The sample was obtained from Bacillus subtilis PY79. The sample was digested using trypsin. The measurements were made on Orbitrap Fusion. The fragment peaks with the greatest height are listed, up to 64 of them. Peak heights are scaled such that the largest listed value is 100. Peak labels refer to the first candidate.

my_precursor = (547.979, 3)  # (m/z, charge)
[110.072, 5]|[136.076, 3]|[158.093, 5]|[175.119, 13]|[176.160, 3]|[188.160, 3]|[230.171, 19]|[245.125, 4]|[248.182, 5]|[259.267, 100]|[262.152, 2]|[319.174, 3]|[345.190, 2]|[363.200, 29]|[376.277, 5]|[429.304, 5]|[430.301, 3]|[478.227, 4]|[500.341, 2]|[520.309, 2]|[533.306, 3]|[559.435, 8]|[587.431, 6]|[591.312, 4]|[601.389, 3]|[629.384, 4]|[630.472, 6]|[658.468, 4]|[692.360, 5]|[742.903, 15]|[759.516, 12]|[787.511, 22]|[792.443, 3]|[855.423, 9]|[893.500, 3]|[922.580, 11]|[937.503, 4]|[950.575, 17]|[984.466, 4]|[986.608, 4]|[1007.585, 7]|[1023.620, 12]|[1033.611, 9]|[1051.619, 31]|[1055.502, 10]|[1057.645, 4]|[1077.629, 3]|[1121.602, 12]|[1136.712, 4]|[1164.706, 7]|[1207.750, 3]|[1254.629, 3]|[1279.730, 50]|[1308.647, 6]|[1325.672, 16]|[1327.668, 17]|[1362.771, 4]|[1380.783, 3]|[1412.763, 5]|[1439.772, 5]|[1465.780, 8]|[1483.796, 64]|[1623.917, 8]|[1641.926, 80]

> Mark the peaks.
m/z 136.076: imm. Y
m/z 158.093: y1-NH3
m/z 175.119: y1
m/z 230.171: whole tag
m/z 245.125: y2-NH3
m/z 262.152: y2
m/z 345.190: y3-H2O
m/z 363.200: y3
m/z 478.227: y4
m/z 559.435: a1
m/z 587.431: b1
m/z 591.312: y5
m/z 630.472: a2
m/z 658.468: b2
m/z 692.360: y6
m/z 759.516: a3
m/z 787.511: b3
m/z 855.423: y7
m/z 922.580: a4
m/z 950.575: b4
m/z 984.466: y8
m/z 1033.611: b5-H2O
m/z 1051.619: b5
m/z 1055.502: y9
m/z 1136.712: a6
m/z 1164.706: b6
m/z 1279.730: b7
m/z 1362.771: b8-H2O
m/z 1380.783: b8
m/z 1641.926: p

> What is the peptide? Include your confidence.
[+229.1629]-K[+229.1629]AEYTIDTSR 0.99

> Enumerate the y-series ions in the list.
y1, y2, y3, y4, y5, y6, y7, y8 and y9.

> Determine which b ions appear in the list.
b1, b2, b3, b4, b5, b6, b7 and b8.

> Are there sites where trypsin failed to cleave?
Cleavage did not occur after K1; the total is 1.